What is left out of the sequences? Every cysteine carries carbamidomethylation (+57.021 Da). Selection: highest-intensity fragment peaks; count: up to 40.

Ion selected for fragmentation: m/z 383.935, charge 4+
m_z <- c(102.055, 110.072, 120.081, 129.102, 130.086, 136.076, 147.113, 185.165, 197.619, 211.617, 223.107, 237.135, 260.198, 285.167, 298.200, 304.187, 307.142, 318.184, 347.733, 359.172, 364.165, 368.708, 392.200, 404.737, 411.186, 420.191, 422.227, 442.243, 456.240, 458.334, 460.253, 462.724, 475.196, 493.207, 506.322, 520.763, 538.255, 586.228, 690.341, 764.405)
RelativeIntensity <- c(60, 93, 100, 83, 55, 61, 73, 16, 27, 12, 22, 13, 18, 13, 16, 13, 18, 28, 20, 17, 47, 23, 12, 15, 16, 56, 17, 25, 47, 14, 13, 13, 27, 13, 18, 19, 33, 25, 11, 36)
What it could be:
1) VLRHEEFEEGCK	99%
Calculated monoisotopic mass: 1531.7089 Da | Backbone bonds with an ion: 8 of 11 | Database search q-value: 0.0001 | Stretches of unproven order: V1-H4
Fragment matches: {"y1": 147.113, "y2": 307.142, "y3": 364.165, "y4": 493.207, "b4": 506.322, "b5²⁺": 318.184, "b6": 764.405, "b7²⁺": 456.240, "b8²⁺": 520.763, "y1-H2O": 129.102, "y1-NH3": 130.086, "y4-H2O": 475.196, "a2": 185.165, "imm E": 102.055, "imm H": 110.072, "imm F": 120.081}

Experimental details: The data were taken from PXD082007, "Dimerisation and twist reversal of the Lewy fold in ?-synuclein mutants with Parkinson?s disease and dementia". Sample organism: Homo sapiens. Recorded for this sample: material: brain; extract: sarkosyl-insoluble fraction; method: label-free LC-MS/MS, Q Exactive Plus. Peptides were generated by digestion with trypsin. The method of fragmentation was HCD.